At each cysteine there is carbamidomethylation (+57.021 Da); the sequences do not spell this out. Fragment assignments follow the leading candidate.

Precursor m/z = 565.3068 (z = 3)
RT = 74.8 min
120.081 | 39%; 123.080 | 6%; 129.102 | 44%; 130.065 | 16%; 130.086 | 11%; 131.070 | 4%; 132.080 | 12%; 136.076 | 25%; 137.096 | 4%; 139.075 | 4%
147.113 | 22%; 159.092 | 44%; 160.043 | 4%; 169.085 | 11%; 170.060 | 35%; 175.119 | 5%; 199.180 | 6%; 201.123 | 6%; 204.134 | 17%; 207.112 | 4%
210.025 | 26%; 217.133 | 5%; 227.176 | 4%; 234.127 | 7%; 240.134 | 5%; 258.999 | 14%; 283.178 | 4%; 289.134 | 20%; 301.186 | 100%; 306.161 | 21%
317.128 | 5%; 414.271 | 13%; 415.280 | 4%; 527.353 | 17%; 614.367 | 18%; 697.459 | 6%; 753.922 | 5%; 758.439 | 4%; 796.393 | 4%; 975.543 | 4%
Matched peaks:
ion	m/z
y1	147.113
y2	204.134
y3	301.186
y4	414.271
y5	527.353
y7	697.459
y9	975.543
y13++	753.922
y1-H2O	129.102
y1-NH3	130.086
y3-H2O	283.178
a2	306.161
internal II-CO	199.180
internal II	227.176
imm(F)	120.081
imm(Y)	136.076
imm(W)	159.092
Peptide: WFQQKYDGIILPGK with an M+1 precursor (90%)
Elemental formula: C82H121N19O20; Share of listed intensity explained: 63%; Cleavages seen: 8 of 13; From protein: Large ribosomal subunit protein uL5 (RPL11, P62913); Residues: 165-178; Organism: Homo sapiens; Precursor neutral mass: 1692.899 Da (M+1 peak)

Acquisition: Sample species: Homo sapiens. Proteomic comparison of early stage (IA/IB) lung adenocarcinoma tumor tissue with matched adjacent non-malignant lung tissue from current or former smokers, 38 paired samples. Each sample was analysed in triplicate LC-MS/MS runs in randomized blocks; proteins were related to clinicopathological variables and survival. Recorded for this sample: material: lung tissue; clinical group: adjacent non-malignant lung tissue; method: nanoLC-MS/MS, Q Exactive Plus, data-dependent, label-free. Peptides were produced with trypsin as the protease. The data were collected using HCD fragmentation.